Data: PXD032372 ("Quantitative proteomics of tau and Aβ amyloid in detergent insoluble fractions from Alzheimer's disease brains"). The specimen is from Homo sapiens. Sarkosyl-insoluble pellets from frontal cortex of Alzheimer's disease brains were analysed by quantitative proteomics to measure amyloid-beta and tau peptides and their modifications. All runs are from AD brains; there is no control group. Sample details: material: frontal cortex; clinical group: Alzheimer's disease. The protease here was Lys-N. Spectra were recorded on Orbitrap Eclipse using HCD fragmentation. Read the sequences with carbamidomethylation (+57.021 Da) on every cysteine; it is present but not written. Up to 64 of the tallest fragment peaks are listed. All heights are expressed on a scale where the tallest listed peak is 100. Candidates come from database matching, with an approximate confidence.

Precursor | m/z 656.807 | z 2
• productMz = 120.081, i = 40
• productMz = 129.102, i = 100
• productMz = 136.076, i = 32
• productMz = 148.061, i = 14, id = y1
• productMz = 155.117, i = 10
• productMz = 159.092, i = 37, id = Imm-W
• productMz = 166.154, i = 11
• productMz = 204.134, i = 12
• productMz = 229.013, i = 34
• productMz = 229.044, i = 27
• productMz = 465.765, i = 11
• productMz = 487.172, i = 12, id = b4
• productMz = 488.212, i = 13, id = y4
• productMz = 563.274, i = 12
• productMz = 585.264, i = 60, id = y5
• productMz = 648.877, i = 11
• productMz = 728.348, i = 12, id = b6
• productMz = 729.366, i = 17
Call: (ac)-ADEEKLPPGWE
Conf.: 90%
Mods: acetylation on the N-terminus; Formula: C59H85N13O21; Cleavages seen: 4 of 10; Measured neutral mass: 1311.599 Da; Order not shown by the fragments: A1-E4, K5-L6, P8-W10